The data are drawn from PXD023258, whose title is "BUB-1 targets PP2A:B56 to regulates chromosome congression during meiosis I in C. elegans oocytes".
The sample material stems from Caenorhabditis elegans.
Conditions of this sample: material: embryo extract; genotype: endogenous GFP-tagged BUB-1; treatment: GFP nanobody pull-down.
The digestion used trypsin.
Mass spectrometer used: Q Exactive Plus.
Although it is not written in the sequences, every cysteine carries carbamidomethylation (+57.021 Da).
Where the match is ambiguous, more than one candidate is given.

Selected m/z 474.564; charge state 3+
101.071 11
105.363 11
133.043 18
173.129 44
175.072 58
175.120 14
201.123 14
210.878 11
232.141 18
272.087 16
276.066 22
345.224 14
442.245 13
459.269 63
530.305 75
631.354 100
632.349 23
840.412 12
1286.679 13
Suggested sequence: DSSIDCLTANLGR
Estimated confidence: confident, 99%
Formula: C56H96N18O23S
Share of listed intensity explained: 85%
Cleavages seen: 6 of 12
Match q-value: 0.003
Measured neutral mass: 1420.670 Da
Fragment matches: imm(C(cam)) 133.043, internal SI-CO 173.129, a2 175.072, y1 175.120, internal SI 201.123, y2 232.141, b3-H2O 272.087, internal DC 276.066, y3 345.224, y4-NH3 442.245, y4 459.269, y5 530.305, y6 631.354